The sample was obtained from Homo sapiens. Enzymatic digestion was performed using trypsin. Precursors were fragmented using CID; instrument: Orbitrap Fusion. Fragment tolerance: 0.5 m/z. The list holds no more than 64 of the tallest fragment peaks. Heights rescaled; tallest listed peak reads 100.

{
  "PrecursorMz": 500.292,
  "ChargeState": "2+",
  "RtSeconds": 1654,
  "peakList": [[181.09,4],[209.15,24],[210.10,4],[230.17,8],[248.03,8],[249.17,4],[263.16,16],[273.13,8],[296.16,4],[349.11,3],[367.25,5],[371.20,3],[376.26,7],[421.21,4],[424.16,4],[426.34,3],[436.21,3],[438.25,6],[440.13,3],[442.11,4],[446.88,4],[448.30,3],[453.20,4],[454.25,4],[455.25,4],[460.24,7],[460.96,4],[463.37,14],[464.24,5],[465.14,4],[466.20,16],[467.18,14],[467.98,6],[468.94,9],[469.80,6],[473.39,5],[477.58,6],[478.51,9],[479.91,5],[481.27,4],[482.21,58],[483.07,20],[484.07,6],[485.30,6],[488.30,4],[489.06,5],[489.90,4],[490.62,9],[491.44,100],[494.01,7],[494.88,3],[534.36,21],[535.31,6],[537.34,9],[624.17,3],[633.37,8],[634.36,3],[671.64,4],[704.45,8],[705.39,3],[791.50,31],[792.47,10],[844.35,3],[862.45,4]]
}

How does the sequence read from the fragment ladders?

The neutral mass of the precursor (m/z 500.292, 2+) is 998.569 Da.

y ions: C-terminus first, starting mass water plus a proton (19.018):
y1 376.26: +357.24 = K(+229.16)
y2 463.37: +87.11 = S
y3 534.36: +70.99 = A
y4 633.37: +99.01 = V
y5 704.45: +71.08 = A
y6 791.50: +87.05 = S
y7 862.45: +70.95 = A
Between the last y ion and the whole peptide (MH+): 137.13 = H

The b-ion series, read from the N-terminus, with a start of 1.007 (one proton):
b2 209.15: +208.14 = a gap that could be A + H
b3 296.16: +87.01 = S
b4 367.25: +71.09 = A
b5 466.20: +98.95 = V
b6 537.34: +71.14 = A
Taking water and the last b ion from MH+ leaves 444.23 = a gap that could be K(+229.16) + S

The spectrum matches HASAVASK[TMT6plex], whose calculated mass is 998.571 Da.

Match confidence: very high, 99%
Fragment annotation: a2 (181.09), b2 (209.15), b3 (296.16), b4-H2O (349.11), b4 (367.25), y1 (376.26), a5 (438.25), b5-H2O (448.30), y2 (463.37), y2 iso1 (464.24), b5 (466.20), parent-H2O(2+) (491.44), y3 (534.36), y3 iso1 (535.31), b6 (537.34), y4 (633.37), y4 iso1 (634.36), y5 (704.45), y5 iso1 (705.39), y6 (791.50), y6 iso1 (792.47), y7 (862.45)